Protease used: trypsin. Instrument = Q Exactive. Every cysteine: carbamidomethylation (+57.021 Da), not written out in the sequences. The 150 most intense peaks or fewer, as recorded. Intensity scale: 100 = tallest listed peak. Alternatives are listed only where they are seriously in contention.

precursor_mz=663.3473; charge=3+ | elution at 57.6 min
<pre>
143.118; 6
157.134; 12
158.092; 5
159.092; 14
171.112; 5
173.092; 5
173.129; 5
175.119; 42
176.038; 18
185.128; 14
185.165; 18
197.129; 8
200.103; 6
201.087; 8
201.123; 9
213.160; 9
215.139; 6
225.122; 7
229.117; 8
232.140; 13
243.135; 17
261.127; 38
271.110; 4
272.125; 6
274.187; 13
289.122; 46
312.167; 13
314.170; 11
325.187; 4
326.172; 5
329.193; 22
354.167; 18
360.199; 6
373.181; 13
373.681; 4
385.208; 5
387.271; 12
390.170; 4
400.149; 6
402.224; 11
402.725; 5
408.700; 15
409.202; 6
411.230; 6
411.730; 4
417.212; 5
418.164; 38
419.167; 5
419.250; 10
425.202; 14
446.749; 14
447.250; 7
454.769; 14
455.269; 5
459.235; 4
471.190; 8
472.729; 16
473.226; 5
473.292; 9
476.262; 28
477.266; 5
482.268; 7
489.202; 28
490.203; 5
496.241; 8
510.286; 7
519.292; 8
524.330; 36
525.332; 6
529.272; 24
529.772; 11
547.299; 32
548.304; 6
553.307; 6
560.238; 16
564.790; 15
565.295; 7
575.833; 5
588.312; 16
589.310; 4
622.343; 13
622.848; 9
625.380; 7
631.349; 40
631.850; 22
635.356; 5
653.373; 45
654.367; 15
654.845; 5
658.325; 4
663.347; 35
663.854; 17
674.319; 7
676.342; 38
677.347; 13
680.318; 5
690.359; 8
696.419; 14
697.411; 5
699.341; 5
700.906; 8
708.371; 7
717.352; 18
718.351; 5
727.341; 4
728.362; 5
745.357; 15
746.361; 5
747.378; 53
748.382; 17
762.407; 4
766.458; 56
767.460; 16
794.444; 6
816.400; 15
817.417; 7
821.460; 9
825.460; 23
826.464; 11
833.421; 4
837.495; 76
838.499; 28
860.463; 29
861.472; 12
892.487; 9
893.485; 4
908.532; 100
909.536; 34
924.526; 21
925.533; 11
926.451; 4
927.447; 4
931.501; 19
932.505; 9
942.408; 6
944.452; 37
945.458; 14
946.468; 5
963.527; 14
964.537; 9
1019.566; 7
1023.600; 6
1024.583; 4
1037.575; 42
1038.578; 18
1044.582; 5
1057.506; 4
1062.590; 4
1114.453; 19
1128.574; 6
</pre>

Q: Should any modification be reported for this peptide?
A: Yes, it is modified: oxidation on M5.

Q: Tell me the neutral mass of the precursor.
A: The calculation (m/z − 1.00728) × 3 returns 1987.020 Da.

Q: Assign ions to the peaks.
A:
y_1 +R	175.119
y_2 +G	232.140
y_3 +P	329.193
y_4 +F	476.262
y_5 +A	547.299
y_6 +E	676.342
y_7 +A	747.378
y_8 +L	860.463
y_9 +A	931.501
y_10 +L	1044.582
y_12++ +AQ	622.343
b_3 +NPL	325.187
b_6 +TM(+15.99)T	674.319
b_7 +A	745.357
b_8 +A	816.400
b_9 +Q	944.452
b_11 +LA	1128.574
y_1-NH3	158.092
y_3-NH3	312.167
y_4-NH3	459.235
y_6-H2O	658.325
b_7-H2O	727.341
precursor+++	663.347
int AEA	272.125
int LAE	314.170
y_4 M+1	477.266
y_5 M+1	548.304
y_12++ M+1	622.848
y_6 M+1	677.347
b_7 M+1	746.361
y_7 M+1	748.382
y_8 M+1	861.472
y_9 M+1	932.505
b_9 M+1	945.458
b_9 M+2	946.468

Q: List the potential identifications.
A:
#1 NPLTM(+15.99)TAAQLALAEAFPGR - 99%
Probably co-isolated: LVGDFDFWDGR [z=2] - b_2 213.160, b_4 385.208, y_5 680.318, y_7 942.408, y_9 1114.453